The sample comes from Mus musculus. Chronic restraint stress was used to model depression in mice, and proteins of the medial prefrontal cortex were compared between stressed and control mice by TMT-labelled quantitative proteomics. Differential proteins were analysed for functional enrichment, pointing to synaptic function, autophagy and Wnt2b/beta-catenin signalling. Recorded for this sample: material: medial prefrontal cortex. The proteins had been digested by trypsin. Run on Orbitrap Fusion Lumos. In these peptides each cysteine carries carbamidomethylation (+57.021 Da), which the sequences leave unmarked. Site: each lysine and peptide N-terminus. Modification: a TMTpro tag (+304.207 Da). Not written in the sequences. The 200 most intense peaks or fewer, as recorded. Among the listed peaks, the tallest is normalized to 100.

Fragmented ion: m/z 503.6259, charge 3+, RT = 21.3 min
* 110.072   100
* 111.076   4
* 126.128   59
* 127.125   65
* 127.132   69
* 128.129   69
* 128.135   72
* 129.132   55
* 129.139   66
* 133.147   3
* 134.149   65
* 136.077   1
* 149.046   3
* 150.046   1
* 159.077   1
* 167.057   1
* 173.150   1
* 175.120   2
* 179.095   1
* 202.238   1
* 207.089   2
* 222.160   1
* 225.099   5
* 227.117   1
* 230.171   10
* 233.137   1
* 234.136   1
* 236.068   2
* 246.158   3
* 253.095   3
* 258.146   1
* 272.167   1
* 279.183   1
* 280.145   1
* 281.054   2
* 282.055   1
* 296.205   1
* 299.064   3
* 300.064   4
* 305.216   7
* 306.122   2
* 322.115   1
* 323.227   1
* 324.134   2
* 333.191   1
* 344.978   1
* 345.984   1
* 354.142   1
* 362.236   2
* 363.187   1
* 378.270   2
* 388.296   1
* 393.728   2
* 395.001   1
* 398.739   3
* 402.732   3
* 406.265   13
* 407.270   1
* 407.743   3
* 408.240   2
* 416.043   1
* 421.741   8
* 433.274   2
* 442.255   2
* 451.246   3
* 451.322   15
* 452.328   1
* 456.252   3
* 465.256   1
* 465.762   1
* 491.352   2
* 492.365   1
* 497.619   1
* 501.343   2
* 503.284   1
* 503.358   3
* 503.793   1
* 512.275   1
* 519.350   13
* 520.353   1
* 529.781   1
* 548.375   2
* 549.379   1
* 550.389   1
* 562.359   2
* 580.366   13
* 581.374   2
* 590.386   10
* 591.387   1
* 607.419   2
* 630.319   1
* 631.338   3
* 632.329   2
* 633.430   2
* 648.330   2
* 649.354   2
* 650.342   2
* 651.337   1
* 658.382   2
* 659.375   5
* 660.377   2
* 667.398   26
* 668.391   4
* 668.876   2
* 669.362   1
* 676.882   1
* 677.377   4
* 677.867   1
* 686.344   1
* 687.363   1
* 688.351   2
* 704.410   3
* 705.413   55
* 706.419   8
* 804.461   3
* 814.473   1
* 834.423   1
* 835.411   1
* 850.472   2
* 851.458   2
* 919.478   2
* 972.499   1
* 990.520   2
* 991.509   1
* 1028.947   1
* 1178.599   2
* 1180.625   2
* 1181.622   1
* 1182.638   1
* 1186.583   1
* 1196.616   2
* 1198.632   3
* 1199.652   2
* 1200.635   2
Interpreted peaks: 451.322 = y1; 580.366 = y2; 667.398 = y3; 804.461 = y4; 402.732 = y4^2+; 919.478 = y5; 990.520 = y6; 406.265 = b1; 519.350 = b2; 590.386 = b3; 705.413 = b4; 421.741 = b5^2+; 465.256 = b6^2+; 529.781 = b7^2+; 562.359 = y2-H2O; 393.728 = y4-H2O^2+; 501.343 = b2-H2O; 456.252 = b6-H2O^2+; 378.270 = a1; 491.352 = a2; 497.619 = precursor-H2O^3+; 207.089 = int. HS-H2O; 225.099 = int. HS; 253.095 = int. DH; 324.134 = int. ADH; 354.142 = int. HSE; 110.072 = imm H; 305.216 = intact tag; 126.128 = tag reporter; 127.125 = tag reporter; 127.132 = tag reporter; 128.129 = tag reporter; 128.135 = tag reporter; 129.132 = tag reporter; 129.139 = tag reporter; 133.147 = tag reporter; 134.149 = tag reporter; 111.076 = imm H M+1; 407.270 = b1 M+1; 452.328 = y1 M+1; 465.762 = b6^2+ M+1; 520.353 = b2 M+1; 581.374 = y2 M+1; 591.387 = b3 M+1; 706.419 = b4 M+1
ID: TIADHSEK (prob. 99%)
Chemical formula: C53[13C]14H111N13[15N]4O21
Error: +4.4 ppm
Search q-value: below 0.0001
Protein: Rho GTPase-activating protein 23 (Arhgap23, Q69ZH9)
Position in protein: 1037-1044